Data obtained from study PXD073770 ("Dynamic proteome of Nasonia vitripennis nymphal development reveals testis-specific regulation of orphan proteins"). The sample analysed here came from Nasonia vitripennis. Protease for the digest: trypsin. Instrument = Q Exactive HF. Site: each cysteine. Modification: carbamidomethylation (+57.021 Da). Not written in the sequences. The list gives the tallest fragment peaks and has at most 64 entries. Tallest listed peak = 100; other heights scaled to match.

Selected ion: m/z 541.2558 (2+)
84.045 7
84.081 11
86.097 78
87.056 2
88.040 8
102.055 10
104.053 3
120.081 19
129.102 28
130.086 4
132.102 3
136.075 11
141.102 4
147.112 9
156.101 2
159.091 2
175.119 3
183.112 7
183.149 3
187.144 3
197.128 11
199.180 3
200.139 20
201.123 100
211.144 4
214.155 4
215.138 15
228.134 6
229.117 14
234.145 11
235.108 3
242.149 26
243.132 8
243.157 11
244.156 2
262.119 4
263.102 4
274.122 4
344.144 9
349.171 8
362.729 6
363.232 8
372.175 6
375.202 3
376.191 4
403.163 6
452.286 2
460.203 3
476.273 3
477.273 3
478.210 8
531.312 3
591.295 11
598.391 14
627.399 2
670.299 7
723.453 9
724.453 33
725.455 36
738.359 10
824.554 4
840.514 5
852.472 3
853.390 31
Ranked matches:
* DIDFLEDSK 99%
Mods: none; Formula: C47H72N10O19; Theoretical neutral mass: 1080.4975 Da; Mass error: -0.4 ppm; Backbone bonds with an ion: 7 of 8; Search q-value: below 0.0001; Protein: Inosine-5'-monophosphate dehydrogenase (A0A7M7T9R4); Observed mass: 1080.497 Da
Fragment annotation: y1 (147.112), y2 (234.145), y3 (349.171), y4 (478.210), y5 (591.295), y6 (738.359), y7 (853.390), b2 (229.117), b3 (344.144), y1-H2O (129.102), y1-NH3 (130.086), y4-H2O (460.203), a1 (88.040), a2 (201.123), int(LE-CO) (215.138), int(DF-CO) (235.108), int(LE) (243.132), int(DF) (263.102), E-H2O immonium (84.045), K-NH3 immonium (84.081), L/I immonium (86.097), E immonium (102.055), F immonium (120.081)